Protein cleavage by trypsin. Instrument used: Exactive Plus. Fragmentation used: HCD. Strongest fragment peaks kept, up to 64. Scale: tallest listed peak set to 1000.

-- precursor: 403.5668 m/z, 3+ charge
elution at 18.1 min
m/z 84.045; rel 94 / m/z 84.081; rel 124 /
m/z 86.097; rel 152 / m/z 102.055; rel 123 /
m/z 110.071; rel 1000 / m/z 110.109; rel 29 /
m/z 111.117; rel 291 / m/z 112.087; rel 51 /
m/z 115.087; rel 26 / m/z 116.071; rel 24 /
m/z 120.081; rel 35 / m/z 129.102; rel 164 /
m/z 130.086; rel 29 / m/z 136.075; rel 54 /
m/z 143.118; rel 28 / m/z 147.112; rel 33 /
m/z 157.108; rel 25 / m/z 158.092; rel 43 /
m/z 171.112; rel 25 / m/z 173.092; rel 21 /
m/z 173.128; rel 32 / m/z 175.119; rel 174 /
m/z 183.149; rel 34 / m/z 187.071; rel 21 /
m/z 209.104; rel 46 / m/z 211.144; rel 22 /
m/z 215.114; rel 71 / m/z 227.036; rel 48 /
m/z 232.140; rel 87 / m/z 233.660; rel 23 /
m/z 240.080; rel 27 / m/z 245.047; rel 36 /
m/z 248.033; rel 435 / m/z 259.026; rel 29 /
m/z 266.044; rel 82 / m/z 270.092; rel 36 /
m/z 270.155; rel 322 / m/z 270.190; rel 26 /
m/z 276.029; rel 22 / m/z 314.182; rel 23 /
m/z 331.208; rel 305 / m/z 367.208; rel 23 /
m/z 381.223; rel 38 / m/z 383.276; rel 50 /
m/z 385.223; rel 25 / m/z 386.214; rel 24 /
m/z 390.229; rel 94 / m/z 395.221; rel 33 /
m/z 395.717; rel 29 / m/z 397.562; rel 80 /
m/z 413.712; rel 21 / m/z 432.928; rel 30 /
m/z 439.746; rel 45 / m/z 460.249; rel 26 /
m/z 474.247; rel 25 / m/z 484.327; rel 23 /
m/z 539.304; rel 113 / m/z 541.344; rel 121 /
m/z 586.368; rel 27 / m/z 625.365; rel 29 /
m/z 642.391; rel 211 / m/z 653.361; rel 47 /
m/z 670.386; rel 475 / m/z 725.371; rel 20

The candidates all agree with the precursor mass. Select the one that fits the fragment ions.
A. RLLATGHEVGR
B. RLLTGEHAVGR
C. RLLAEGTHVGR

B, peptide RLLTGEHAVGR.

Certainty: 99%
Peak identities:
110.07 → immonium H
670.39 → b6
270.16 → y5²⁺
331.21 → y3
642.39 → a6
175.12 → y1
86.10 → immonium L/I
102.06 → immonium E
541.34 → b5
539.30 → y5
84.05 → immonium E-H2O
232.14 → y2
397.56 → precursor-H2O³⁺
215.11 → y2-NH3
112.09 → immonium R-NH3
383.28 → b3
653.36 → b6-NH3
209.10 → HA internal
439.75 → b8²⁺
158.09 → y1-NH3
395.22 → b7-H2O²⁺
395.72 → b7-NH3²⁺
143.12 → AV-CO internal
270.19 → b2
171.11 → AV internal
157.11 → y1-H2O
233.66 → b4-H2O²⁺
484.33 → b4
314.18 → y3-NH3
413.71 → y8²⁺
187.07 → GE internal
725.37 → y7